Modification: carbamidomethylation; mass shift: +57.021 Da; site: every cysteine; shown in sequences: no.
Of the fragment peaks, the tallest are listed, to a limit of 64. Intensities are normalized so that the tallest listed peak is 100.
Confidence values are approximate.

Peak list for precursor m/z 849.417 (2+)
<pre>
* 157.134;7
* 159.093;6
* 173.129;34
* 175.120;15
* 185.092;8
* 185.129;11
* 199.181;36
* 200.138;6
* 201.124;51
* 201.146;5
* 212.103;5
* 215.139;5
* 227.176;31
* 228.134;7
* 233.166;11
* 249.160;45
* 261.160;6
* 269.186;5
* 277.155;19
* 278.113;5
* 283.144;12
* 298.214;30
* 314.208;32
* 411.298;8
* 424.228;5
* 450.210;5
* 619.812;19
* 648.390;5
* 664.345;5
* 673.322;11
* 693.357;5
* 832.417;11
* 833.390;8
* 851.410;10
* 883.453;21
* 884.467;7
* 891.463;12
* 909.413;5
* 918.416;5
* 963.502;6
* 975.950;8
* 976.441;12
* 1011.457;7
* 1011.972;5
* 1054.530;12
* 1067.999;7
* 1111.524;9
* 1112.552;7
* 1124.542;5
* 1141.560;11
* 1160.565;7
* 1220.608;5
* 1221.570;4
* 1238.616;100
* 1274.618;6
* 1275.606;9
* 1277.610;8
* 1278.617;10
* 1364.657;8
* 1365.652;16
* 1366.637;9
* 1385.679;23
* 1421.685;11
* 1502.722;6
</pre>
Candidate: YIFYNNPISEYFK
Confidence in the match: high, 99%
Chemical formula: C84H112N16O22; Monoisotopic mass: 1696.8137 Da; Backbone bonds with an ion: 6 of 12
Interpreted peaks: y5 = 673.32, y7 = 883.45, y9 = 1111.52, y10 = 1274.62, y11 = 1421.69, b2 = 277.16, b3 = 424.23, b9 = 1112.55, a2 = 249.16

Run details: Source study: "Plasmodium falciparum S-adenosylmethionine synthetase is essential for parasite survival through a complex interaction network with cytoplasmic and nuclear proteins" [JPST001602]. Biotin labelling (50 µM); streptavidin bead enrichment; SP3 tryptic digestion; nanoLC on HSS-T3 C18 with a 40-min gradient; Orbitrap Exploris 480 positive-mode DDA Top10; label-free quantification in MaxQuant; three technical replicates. Sample conditions: organism: Plasmodium falciparum; strain: NF54; extract: streptavidin pull-down of biotinylated proteins; method: nanoLC-MS/MS Orbitrap Exploris 480 DDA positive mode. The peptides result from digestion with trypsin. MS2 fragmentation method: HCD.